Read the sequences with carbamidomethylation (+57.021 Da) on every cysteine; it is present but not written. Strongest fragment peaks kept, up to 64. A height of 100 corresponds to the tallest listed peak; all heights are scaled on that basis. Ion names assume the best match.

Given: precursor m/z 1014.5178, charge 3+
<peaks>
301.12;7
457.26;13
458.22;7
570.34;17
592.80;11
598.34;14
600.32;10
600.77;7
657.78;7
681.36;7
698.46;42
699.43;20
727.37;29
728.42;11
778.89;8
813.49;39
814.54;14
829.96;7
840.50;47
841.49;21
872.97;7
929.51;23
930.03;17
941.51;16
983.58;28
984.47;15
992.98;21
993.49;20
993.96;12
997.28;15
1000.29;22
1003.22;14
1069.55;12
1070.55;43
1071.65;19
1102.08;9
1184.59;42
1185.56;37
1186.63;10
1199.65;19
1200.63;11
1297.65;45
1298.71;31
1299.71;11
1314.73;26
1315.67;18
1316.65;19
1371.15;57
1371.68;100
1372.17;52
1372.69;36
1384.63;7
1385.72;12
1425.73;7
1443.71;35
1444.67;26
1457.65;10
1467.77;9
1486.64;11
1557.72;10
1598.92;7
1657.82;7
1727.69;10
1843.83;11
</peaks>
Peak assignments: 301.12 is y3 | 457.26 is y4 | 570.34 is y5 | 698.46 is y6 | 813.49 is y7 | 983.58 is y9 | 1070.55 is y10 | 1199.65 is y11 | 600.32 is y11^2 | 1314.73 is y12 | 657.78 is y12^2 | 1443.71 is y13 | 778.89 is y14^2 | 1657.82 is y15 | 872.97 is y16^2 | 598.34 is b6 | 727.37 is b7 | 840.50 is b8 | 941.51 is b9 | 1069.55 is b10 | 1184.59 is b11 | 592.80 is b11^2 | 1297.65 is b12 | 1384.63 is b13 | 1598.92 is b15 | 1371.15 is b25^2 | 681.36 is y6-NH3 | 1425.73 is y13-H2O | 1467.77 is b14-H2O | 929.51 is y17^2 or y25^3 | 728.42 is b7 13C | 814.54 is y7 13C | 841.49 is b8 13C | 984.47 is y9 13C | 1071.65 is y10 13C | 1185.56 is b11 13C | 1200.63 is y11 13C | 1298.71 is b12 13C | 1444.67 is y13 13C
Candidate: AIARGEEITQDISTLEDESGIDQLRPGK (high, 99%)
Molecular formula: C127H213N37O49 | Explained intensity: 63% | Bond coverage: 19 of 27 | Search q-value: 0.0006 | Protein match: Acetyl-coenzyme A synthetase (acsA, A0A1E7YT94) | Taxon: Acidithiobacillus caldus | Measured neutral mass: 3040.532 Da | Residues the ladder does not order: A1-E6, G20-I21, P26-K28

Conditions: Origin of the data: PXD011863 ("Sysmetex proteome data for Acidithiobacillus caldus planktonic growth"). Species of origin: Acidithiobacillus caldus. Conditions of this sample: material: planktonic cells. The digesting enzyme was trypsin. Tandem mass spectra were obtained on LTQ Orbitrap Elite. Low-resolution MS/MS; allow 0.5 m/z on fragment masses.